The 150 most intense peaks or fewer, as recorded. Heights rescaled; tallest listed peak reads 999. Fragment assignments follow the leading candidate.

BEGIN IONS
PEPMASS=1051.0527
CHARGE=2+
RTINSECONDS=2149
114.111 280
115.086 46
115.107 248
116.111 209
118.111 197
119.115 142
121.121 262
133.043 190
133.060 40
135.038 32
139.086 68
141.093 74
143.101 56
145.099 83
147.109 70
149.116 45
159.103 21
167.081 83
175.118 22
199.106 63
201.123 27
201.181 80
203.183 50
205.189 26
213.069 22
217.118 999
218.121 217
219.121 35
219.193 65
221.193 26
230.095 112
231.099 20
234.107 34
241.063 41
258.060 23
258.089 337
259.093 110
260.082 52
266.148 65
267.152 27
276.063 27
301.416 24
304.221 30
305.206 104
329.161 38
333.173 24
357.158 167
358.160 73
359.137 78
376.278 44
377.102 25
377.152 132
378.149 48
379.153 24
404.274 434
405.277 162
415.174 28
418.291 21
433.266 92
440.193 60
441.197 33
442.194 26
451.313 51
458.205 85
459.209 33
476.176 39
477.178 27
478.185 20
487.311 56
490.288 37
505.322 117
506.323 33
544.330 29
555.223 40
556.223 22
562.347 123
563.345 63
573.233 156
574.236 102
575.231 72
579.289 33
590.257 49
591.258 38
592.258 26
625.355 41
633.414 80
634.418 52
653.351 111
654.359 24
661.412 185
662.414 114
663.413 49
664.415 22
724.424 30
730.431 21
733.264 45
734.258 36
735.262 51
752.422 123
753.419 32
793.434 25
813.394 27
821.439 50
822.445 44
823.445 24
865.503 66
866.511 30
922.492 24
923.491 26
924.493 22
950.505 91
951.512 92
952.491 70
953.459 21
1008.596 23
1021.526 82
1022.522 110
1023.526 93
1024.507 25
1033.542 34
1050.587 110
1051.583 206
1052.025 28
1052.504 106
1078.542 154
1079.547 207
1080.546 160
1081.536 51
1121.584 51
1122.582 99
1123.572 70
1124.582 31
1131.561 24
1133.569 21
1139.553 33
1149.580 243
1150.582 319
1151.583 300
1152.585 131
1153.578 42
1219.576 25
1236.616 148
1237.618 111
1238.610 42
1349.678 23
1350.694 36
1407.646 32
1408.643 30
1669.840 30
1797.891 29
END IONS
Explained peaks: 114.111 [tag reporter] | 115.107 [tag reporter] | 116.111 [tag reporter] | 118.111 [tag reporter] | 119.115 [tag reporter] | 121.121 [tag reporter] | 133.043 [immonium C(cam)] | 175.118 [y1] | 415.174 [y3-NH3] | 433.266 [b1] | 490.288 [b2] | 625.355 [a3] | 653.351 [b3] | 654.359 [b3 M+1] | 724.424 [a4] | 752.422 [b4] | 753.419 [b4 M+1] | 813.394 [y8] | 865.503 [b5] | 866.511 [b5 M+1] | 1024.507 [y11-H2O] | 1139.553 [y12] | 1219.576 [y13-NH3] | 1236.616 [y13] | 1237.618 [y13 M+1] | 1349.678 [y14]
Best hit: [iTRAQ8plex]-QGYVLPPGTAPGGVAPC[Carbamidomethyl]R
How sure: 80%
Measured neutral mass: 2100.091 Da

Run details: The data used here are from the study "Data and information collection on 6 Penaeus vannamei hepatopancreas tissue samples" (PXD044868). The biological source of the sample is Penaeus vannamei. Conditions of this sample: material: hepatopancreas; treatment: white spot syndrome virus infection; time: 12 h post infection. Protein cleavage by trypsin. MS used: Q Exactive HF.